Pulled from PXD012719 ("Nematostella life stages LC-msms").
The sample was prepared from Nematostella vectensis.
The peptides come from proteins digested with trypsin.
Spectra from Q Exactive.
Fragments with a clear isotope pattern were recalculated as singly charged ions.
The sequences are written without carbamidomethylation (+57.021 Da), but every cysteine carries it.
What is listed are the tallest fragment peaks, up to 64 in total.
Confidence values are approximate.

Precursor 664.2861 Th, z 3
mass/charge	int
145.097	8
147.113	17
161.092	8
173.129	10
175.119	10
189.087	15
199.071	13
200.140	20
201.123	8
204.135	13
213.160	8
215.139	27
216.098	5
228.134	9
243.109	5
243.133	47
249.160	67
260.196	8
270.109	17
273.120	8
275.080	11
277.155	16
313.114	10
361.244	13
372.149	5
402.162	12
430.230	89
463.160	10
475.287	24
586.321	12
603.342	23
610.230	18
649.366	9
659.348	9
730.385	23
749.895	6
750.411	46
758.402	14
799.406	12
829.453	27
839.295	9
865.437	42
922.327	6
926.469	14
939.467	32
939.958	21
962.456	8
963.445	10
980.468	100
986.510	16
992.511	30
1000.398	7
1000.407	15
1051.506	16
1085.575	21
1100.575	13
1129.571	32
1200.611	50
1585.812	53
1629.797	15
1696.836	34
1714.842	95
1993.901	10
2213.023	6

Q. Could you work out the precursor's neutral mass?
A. 1989.836 Da [(m/z − 1.00728) × 3].

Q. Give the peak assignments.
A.
- y1, 147.113
- y2, 260.196
- y3, 361.244
- y4, 475.287
- y5, 603.342
- y6, 750.411
- y7, 865.437
- y8, 980.468
- y9, 1051.506
- b2, 189.087
- b4, 463.160
- b5, 610.230
- b8, 839.295
- y5-NH3, 586.321
- y8-H2O, 962.456
- y8-NH3, 963.445
- b9-H2O, 922.327
- a2, 161.092

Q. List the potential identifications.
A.
1. TSCNFGGDTADDFQNTLK: 0.99

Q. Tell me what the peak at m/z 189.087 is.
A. m/z 189.087 is labelled b2, which refers to the first 2 residues (TS), charge 1+.

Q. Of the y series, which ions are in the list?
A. y1, y2, y3, y4, y5, y6, y7, y8 and y9.

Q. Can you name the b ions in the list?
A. b2, b4, b5 and b8.

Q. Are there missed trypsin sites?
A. Missed sites: 0.